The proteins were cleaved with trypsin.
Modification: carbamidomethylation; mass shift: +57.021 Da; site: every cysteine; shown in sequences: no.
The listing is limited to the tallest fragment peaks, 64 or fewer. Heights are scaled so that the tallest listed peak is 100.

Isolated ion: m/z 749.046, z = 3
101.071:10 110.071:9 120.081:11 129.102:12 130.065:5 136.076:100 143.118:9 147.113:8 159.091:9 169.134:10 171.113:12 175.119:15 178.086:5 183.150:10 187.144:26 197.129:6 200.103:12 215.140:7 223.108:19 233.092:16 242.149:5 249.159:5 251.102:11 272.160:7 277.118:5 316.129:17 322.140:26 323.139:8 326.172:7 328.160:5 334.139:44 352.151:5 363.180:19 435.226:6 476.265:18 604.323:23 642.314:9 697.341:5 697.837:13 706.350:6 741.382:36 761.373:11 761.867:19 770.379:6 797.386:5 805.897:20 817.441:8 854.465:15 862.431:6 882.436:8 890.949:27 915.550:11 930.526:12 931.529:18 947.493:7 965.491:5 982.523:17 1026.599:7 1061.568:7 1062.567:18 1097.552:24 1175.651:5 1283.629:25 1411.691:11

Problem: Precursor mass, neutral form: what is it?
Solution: Take the m/z, subtract 1.00728, multiply what remains by 3, and you get 2244.116 Da.

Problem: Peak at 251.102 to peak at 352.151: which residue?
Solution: The spacing of 101.049 matches threonine (T), whose residue mass is 101.048.

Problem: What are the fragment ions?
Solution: imm(Q) (101.071); imm(H) (110.071); imm(Y) (136.076); int(IG-CO) (143.118); imm(W) (159.091); int(IG) (171.113); y1 (175.119); int(TI-CO) (187.144); int(TI-H2O) (197.129); int(AQ) (200.103); int(TI) (215.140); a2 (223.108); b2-H2O (233.092); int(QL) (242.149); b2 (251.102); int(TIG) (272.160); int(AQQ) (328.160); b3-H2O (334.139); b3 (352.151); y3 (363.180); y4 (476.265); y5 (604.323); y10++ (642.314); y11-H2O++ (697.341); y11-NH3++ (697.837); y11++ (706.350); y6 (741.382); y12-H2O++ (761.373); y12-NH3++ (761.867); y12++ (770.379); y13-NH3++ (797.386); y13++ (805.897); y7 (854.465); y14++ (862.431); y15-NH3++ (882.436); y15++ (890.949); y16++ (947.493); y8-NH3 (965.491); y8 (982.523); y9 (1097.552); y10 (1283.629); y11 (1411.691)

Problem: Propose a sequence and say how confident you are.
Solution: {"YSTIGLAQQWDQLHQLGMR": 0.99}
Likely also present: SAYLMGLNSADLLK [z=2] - y1 (147.113); b3 (322.140); b4 (435.226); y9 (930.526); y10 (1061.568)